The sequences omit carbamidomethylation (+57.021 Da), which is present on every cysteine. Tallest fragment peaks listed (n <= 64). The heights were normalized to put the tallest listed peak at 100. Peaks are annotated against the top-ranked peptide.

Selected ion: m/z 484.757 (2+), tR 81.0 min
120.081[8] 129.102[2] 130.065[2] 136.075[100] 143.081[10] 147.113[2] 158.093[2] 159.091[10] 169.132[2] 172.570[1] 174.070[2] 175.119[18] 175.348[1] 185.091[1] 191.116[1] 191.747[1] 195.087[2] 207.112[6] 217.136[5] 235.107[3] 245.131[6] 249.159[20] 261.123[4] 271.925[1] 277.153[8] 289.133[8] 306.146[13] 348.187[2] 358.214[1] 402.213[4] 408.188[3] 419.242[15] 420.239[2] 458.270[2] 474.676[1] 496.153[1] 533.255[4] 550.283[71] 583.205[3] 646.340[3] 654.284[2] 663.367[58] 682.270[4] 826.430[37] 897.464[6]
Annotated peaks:
175.119,y1
419.242,y3
550.283,y4
663.367,y5
826.430,y6
897.464,y7
143.081,b2
306.146,b3
158.093,y1-NH3
289.133,y2-NH3
402.213,y3-NH3
533.255,y4-NH3
646.340,y5-NH3
207.112,internal AY-CO
217.136,internal LM-CO
235.107,internal AY
245.131,internal LM
249.159,internal YL-CO
277.153,internal YL
358.214,internal LML
136.075,immonium Y
Matches: {"AAYLMLMR": 0.99}
Formula: C43H73N11O10S2; Calculated mass: 967.4983 Da; Share of listed intensity explained: 86%; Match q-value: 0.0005; Protein match: Apolipoprotein B-100 (APOB, P04114); Organism: Homo sapiens; Precursor neutral mass: 967.499 Da; Order not shown by the fragments: L6-M7

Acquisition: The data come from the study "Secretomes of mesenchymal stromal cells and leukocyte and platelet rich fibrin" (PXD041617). Source species: Homo sapiens. Protein digestion was performed with trypsin. Peptides were fragmented with HCD and the spectra were recorded on LTQ Orbitrap Elite.